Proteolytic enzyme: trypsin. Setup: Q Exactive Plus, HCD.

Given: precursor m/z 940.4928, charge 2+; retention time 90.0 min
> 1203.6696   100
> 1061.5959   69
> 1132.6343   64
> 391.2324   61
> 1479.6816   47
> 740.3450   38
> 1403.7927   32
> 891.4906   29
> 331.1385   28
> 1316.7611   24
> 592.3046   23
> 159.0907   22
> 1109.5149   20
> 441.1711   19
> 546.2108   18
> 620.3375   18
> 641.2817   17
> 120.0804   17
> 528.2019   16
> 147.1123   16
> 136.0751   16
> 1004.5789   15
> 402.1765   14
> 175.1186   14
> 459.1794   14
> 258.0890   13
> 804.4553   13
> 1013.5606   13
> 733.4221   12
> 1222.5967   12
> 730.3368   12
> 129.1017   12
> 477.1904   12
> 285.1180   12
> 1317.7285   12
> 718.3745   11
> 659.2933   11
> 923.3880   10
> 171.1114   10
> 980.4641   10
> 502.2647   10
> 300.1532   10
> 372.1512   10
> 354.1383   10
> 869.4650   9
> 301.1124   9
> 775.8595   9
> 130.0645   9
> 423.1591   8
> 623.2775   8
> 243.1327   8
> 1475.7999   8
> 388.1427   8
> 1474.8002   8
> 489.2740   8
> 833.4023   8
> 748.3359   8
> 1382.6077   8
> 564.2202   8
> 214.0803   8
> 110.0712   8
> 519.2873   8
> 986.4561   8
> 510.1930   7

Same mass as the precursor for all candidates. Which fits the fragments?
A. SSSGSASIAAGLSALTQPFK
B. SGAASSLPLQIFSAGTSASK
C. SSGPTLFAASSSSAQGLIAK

A, i.e. SSSGSASIAAGLSALTQPFK.

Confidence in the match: near certain, 99%
Fragment ions: imm. F at 120.0804; y1-H2O at 129.1017; y1 at 147.1123; int. GL at 171.1114; b4-H2O at 301.1124; b5-H2O at 388.1427; y3 at 391.2324; b6-H2O at 459.1794; b6 at 477.1904; y4-NH3 at 502.2647; y4 at 519.2873; b7-H2O at 546.2108; b7 at 564.2202; y5 at 620.3375; b8-H2O at 659.2933; b9-H2O at 730.3368; y6 at 733.4221; b9 at 748.3359; y7 at 804.4553; y8 at 891.4906; y9 at 1004.5789; y10 at 1061.5959; y11 at 1132.6343; y12 at 1203.6696; y13 at 1316.7611; y14 at 1403.7927; y15 at 1474.8002; y15 isotope at 1475.7999